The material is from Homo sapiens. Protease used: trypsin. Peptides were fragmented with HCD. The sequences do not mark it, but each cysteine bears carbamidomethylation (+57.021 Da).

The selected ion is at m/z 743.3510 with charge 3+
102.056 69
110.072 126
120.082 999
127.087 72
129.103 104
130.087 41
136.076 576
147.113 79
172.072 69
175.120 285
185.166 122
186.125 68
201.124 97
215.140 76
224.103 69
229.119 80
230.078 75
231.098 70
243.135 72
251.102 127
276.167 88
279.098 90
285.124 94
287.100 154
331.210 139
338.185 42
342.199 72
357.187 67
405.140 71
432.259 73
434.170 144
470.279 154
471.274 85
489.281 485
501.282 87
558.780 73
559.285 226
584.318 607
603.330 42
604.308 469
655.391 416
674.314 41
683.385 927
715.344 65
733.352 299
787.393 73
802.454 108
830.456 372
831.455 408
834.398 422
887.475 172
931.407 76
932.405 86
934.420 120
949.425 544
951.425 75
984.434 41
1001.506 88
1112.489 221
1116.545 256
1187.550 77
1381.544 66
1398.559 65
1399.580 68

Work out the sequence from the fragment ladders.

At charge 3+, a precursor m/z of 743.3510 gives a neutral mass of 2227.031 Da.

Starting from water plus a proton (19.018), the y series reads from the C-terminus:
y1 175.120: +156.102 = R
y ion 331.210: +156.090 = a gap, perhaps R, or G + V
y ion 432.259: +101.049 = T
y ion 489.281: +57.022 = G
y ion 604.308: +115.027 = D
y ion 733.352: +129.044 = E
y ion 834.398: +101.046 = T
y ion 949.425: +115.027 = D
y ion 1112.489: +163.064 = Y
Last y ion to MH+: 1115.55 = an open gap

The b ions, taken from the N-terminus, build up from a proton (1.007):
b ion 357.187: +356.180 = an open gap
b ion 470.279: +113.092 = L/I
b ion 584.318: +114.039 = N
b ion 683.385: +99.067 = V
b ion 830.456: +147.071 = F
b ion 887.475: +57.019 = G
b ion 1116.545: +229.070 = a gap, perhaps D + N

That gives (356.180 Da)LNVFG(229.070 Da)YDTEDGT(156.090 Da)R; these steps do not settle the rest. Leu and Ile weigh the same, so both are written L.

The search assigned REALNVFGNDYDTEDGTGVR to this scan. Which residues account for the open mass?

356.180: REA, 356.181 by calculation
229.070: ND, 229.070 by calculation
156.090: GV, 156.090 by calculation
The peptide's calculated mass is 2227.014 Da.

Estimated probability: 0.99
Assigned peaks: 102.056 (immonium E), 120.082 (immonium F), 136.076 (immonium Y), 172.072 (internal GN), 175.120 (y1), 230.078 (internal ND), 231.098 (internal TE), 251.102 (internal DY-28), 279.098 (internal DY), 287.100 (internal GND), 331.210 (y3), 342.199 (b6^2+), 357.187 (b3), 432.259 (y4), 434.170 (internal FGND), 470.279 (b4), 471.274 (y5-18), 489.281 (y5), 558.780 (b10^2+), 584.318 (b5), 604.308 (y6), 655.391 (a6), 683.385 (b6), 715.344 (y7-18), 733.352 (y7), 830.456 (b7), 834.398 (y8), 887.475 (b8), 931.407 (y9-18), 932.405 (y9-17), 949.425 (y9), 1112.489 (y10), 1116.545 (b10), 1381.544 (y13-17)